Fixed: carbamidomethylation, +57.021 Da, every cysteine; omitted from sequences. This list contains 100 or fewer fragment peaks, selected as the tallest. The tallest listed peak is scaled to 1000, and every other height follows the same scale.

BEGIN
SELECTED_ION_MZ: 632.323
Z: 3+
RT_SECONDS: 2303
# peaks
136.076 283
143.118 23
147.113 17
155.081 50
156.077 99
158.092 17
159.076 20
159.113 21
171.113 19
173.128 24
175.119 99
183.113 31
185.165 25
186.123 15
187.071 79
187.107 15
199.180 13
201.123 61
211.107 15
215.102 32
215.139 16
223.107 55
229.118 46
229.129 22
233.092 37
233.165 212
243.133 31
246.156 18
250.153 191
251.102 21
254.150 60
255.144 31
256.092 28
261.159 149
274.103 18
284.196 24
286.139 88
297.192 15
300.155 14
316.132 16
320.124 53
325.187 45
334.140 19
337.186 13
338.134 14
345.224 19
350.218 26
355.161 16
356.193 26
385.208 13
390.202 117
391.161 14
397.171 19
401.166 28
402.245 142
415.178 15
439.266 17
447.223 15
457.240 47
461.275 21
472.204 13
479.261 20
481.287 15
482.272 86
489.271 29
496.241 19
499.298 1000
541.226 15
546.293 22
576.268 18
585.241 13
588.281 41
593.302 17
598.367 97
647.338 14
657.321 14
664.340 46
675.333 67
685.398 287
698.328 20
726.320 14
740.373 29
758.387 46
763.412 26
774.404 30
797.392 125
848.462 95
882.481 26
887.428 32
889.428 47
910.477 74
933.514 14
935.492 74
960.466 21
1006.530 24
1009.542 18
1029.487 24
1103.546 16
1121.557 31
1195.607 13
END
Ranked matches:
1. FLEVGEVDASYSVPGVAR [99%]
Modifications: none
Elemental formula: C85H131N21O28
Calculated monoisotopic mass: 1893.9472 Da
Matched intensity: 78%
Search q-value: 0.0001
Source protein: Twitching motility protein (Cthe_1106, A3DEF9)
Taxon: Acetivibrio thermocellus
Precursor neutral mass: 1893.947 Da
Order not shown by the fragments: F1-L2
Ion assignments:
175.119	y1
246.156	y2
345.224	y3
402.245	y4
499.298	y5
250.153	y5++
598.367	y6
685.398	y7
848.462	y8
935.492	y9
1006.530	y10
1121.557	y11
261.159	b2
390.202	b3
489.271	b4
546.293	b5
675.333	b6
774.404	b7
889.428	b8
960.466	b9
158.092	y1-NH3
229.129	y2-NH3
482.272	y5-NH3
1103.546	y11-H2O
657.321	b6-H2O
1029.487	b10-H2O
233.165	a2
461.275	a4
647.338	a6
143.118	int. VA-CO
155.081	int. PG
159.076	int. AS
159.113	int. SV-CO
171.113	int. VA
187.071	int. GE
187.107	int. SV
201.123	int. EV-CO
211.107	int. EV-H2O
215.102	int. VD
215.139	int. LE-CO
223.107	int. SY-CO
229.118	int. EV
233.092	int. SY-H2O
243.133	int. LE
251.102	int. SY
254.150	int. VPG
256.092	int. DAS-H2O
274.103	int. DAS
286.139	int. EVG
320.124	int. SYS-H2O
325.187	int. PGVA
338.134	int. SYS
385.208	int. VGEV
401.166	int. GEVD
447.223	int. YSVP
136.076	Imm-Y

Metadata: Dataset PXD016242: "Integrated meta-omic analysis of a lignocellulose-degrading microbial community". Sample conditions: organism: SEM1b microbial consortium (Ruminiclostridium thermocellum, Coprothermobacter proteolyticus, Methanothermobacter thermautotrophicus and others); material: cells from culture; medium: spruce cellulose medium; time: 13 h. Digestion of the proteins employed trypsin. Fragmentation: HCD; instrument: Q Exactive.